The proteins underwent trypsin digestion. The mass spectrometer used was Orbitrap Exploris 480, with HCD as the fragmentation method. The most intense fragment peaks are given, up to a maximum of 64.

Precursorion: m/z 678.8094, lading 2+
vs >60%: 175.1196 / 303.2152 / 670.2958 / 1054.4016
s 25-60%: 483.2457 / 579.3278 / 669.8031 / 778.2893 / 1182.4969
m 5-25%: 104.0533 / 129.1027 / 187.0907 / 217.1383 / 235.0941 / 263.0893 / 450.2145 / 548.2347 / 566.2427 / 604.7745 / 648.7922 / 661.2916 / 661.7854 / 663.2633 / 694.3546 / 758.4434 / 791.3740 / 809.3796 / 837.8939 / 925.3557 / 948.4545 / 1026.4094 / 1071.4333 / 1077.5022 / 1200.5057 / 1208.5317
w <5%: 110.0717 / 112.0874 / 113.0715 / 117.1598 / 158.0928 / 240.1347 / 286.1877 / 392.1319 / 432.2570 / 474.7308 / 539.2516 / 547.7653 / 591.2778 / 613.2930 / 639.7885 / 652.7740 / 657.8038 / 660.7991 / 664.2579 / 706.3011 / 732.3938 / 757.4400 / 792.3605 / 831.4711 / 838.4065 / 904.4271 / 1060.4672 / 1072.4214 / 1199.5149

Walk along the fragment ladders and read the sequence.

Precursor neutral mass is 1355.604 Da (m/z 678.8094, charge state 2+).

y series | from C-terminus | start H2O + H+ (19.018):
y1 175.1196: +156.1018 = R
y2 303.2152: +128.0956 = K
y3 432.2570: +129.0418 = E
y4 579.3278: +147.0708 = F
y5 694.3546: +115.0268 = D
y6 809.3796: +115.0250 = D
From the final y ion to the full peptide (MH+): 547.23 = a gap, left open

b ions: N-terminus first, starting mass one proton (1.007):
b2 263.0893: +262.0820 = a gap that could be D + F, or D + M(+15.99), or M + M
b3 392.1319: +129.0426 = E
b4 548.2347: +156.1028 = R
b5 663.2633: +115.0286 = D
b6 778.2893: +115.0260 = D
b7 925.3557: +147.0664 = F
b8 1054.4016: +129.0459 = E
b9 1182.4969: +128.0953 = K
From the end of the b ladder to the whole peptide (MH+, less water): 156.10 = R

So far the sequence reads [262.0820]ERDDFEKR, with masses in place of the unread parts.

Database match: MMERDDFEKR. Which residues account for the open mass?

262.0820: MM, 262.081 by calculation
Calculated mass 1355.596 Da; observed 1355.604 Da.

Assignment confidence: confident
Fragment assignments: y1 at 175.12 | y2 at 303.22 | y3 at 432.26 | y4 at 579.33 | y5 at 694.35 | y6 at 809.38 | y7++ at 483.25 | y8++ at 547.77 | y9++ at 613.29 | b2 at 263.09 | b3 at 392.13 | b4 at 548.23 | b5 at 663.26 | b6 at 778.29 | b7 at 925.36 | b8 at 1054.40 | b9 at 1182.50 | y1-NH3 at 158.09 | y2-NH3 at 286.19 | y6-H2O at 791.37 | y6-NH3 at 792.36 | y7-NH3 at 948.45 | y7-NH3++ at 474.73 | y8-NH3 at 1077.50 | y8-NH3++ at 539.25 | y9-NH3 at 1208.53 | y9-NH3++ at 604.77 | a2 at 235.09 | a8 at 1026.41 | prec-H2O++ at 669.80 | prec-NH3++ at 670.30 | imm(M) at 104.05 | imm(R-NH3) at 112.09